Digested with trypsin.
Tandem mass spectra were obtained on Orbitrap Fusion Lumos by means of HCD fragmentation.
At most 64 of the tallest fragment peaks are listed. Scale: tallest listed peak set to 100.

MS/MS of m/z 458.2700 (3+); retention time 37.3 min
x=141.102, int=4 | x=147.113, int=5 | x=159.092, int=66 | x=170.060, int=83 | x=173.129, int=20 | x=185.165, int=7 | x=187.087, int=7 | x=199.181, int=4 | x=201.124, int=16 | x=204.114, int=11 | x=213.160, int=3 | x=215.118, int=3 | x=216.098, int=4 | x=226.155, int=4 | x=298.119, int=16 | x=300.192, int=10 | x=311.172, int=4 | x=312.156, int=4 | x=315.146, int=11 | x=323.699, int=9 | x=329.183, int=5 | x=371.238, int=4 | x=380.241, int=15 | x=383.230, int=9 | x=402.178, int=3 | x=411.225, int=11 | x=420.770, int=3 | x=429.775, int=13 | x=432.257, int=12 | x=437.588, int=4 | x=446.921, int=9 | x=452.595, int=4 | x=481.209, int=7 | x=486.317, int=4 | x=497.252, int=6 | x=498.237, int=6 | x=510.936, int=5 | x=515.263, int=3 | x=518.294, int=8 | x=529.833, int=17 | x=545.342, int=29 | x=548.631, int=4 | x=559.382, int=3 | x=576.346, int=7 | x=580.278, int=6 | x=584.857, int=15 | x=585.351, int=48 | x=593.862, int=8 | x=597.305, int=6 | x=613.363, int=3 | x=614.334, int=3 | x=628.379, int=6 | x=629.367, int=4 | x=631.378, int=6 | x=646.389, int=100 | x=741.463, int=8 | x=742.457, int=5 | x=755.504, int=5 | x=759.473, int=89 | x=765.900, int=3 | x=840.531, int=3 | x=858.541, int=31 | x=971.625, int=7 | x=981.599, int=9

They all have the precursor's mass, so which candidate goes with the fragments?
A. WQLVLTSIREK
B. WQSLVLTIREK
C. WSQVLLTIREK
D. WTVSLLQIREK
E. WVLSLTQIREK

B; WQSLVLTIREK. b and y ions matched in the spectrum: 6 for A, 17 for B, 12 for C, 4 for D and 4 for E.

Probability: 99%
What each peak is:
147.113,y1
159.092,immonium W
173.129,int. SL-CO
185.165,int. LV-CO
201.124,int. SL
213.160,int. LV
216.098,int. QS
298.119,b2-NH3
300.192,int. SLV
311.172,int. QSL-H2O
315.146,b2
323.699,y5++
329.183,int. QSL
371.238,y6-H2O++
380.241,y6++
402.178,b3
420.770,y7-H2O++
429.775,y7++
432.257,y3
452.595,precursor-NH3+++
486.317,y8++
497.252,b4-H2O
498.237,b4-NH3
515.263,b4
529.833,y9++
545.342,y4
584.857,y10-H2O++
585.351,y10-NH3++
593.862,y10++
597.305,b5-NH3
614.334,b5
628.379,y5-H2O
629.367,y5-NH3
646.389,y5
741.463,y6-H2O
759.473,y6
840.531,y7-H2O
858.541,y7
971.625,y8